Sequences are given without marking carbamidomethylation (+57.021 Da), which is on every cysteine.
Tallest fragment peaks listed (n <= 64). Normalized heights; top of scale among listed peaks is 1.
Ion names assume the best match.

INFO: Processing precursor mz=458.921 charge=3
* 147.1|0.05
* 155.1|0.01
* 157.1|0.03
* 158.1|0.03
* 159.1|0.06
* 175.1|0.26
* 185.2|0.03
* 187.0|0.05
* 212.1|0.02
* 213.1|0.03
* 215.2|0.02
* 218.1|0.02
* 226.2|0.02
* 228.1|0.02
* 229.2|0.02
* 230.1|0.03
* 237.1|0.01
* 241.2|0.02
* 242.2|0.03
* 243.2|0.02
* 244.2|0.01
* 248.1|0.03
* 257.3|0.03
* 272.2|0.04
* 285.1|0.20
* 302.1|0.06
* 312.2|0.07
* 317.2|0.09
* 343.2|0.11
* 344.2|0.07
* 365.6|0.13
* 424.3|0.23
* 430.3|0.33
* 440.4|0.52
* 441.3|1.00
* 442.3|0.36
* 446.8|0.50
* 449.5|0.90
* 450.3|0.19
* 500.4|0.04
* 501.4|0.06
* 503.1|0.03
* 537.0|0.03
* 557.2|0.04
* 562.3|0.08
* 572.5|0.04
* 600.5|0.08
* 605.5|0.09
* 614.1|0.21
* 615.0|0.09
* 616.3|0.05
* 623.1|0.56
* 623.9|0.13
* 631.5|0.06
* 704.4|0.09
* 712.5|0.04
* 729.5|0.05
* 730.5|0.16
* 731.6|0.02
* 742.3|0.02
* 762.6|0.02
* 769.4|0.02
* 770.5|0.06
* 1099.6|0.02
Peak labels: y1 +K 147.1, y4 +QLI 501.4, b2 +TL 215.2, b3 +S 302.1, b4 +Q 430.3, y2-H2O 242.2
Interpretation: TLSQEEVSQLIK [fairly confident]
Molecular formula: C59H103N15O22
Bond coverage: 5 of 11
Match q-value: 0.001
From protein: Uncharacterized protein (GAY54_07390, A0AB73JG61)
Location: 31-42
Observed mass: 1373.741 Da

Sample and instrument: The sample was obtained from Staphylococcus aureus subsp. aureus str. Newman. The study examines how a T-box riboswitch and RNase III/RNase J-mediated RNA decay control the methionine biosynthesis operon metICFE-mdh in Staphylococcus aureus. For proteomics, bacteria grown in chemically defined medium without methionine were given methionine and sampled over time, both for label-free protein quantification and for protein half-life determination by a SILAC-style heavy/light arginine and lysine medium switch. The sample: strain: Newman; material: cells; medium: chemically defined medium without methionine; treatment: methionine addition after methionine deprivation; dose: 10 mM methionine. Digestion protease: trypsin. MS2 resolution: low (0.5 m/z tolerance).